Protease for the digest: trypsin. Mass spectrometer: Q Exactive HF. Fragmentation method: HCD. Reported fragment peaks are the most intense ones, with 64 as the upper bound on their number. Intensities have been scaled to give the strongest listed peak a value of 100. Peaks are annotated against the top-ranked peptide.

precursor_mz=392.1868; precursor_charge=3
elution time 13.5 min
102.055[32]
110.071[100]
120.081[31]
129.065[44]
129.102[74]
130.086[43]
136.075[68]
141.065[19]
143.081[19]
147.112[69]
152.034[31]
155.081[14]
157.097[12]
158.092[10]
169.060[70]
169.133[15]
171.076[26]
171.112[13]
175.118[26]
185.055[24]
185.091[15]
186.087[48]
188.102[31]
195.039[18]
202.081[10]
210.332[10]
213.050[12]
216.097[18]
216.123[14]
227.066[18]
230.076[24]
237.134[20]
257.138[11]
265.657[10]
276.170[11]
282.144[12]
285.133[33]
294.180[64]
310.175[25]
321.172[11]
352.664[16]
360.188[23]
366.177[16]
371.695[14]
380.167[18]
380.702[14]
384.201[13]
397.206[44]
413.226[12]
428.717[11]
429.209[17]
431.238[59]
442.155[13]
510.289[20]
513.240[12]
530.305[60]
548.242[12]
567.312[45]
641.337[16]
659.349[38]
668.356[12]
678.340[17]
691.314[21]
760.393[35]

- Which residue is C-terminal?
  Lysine (K)

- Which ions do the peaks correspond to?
  147.11 = y1; 294.18 = y2; 431.24 = y3; 216.12 = y3 2+; 530.31 = y4; 265.66 = y4 2+; 659.35 = y5; 760.39 = y6; 380.70 = y6 2+; 186.09 = b2; 129.10 = y1-H2O; 130.09 = y1-NH3; 276.17 = y2-H2O; 413.23 = y3-H2O; 641.34 = y5-H2O; 321.17 = y5-H2O 2+; 371.70 = y6-H2O 2+; 428.72 = y7-H2O 2+; 429.21 = y7-NH3 2+; 169.06 = b2-NH3; 158.09 = a2; 188.10 = int(NT-CO); 202.08 = int(DN-CO); 216.10 = int(NT); 230.08 = int(DN); 237.13 = int(VH); 257.14 = int(HF-CO); 285.13 = int(HF); 366.18 = int(EVH); 384.20 = int(VHF); 513.24 = int(EVHF); 102.06 = E immonium; 110.07 = H immonium; 120.08 = F immonium

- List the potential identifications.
  GQDNTEVHFK
Confidence in the match: 99%

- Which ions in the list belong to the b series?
  b2.

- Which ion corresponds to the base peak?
  It is H immonium at m/z 110.071: the immonium ion of histidine.

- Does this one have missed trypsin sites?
  Missed sites: 0.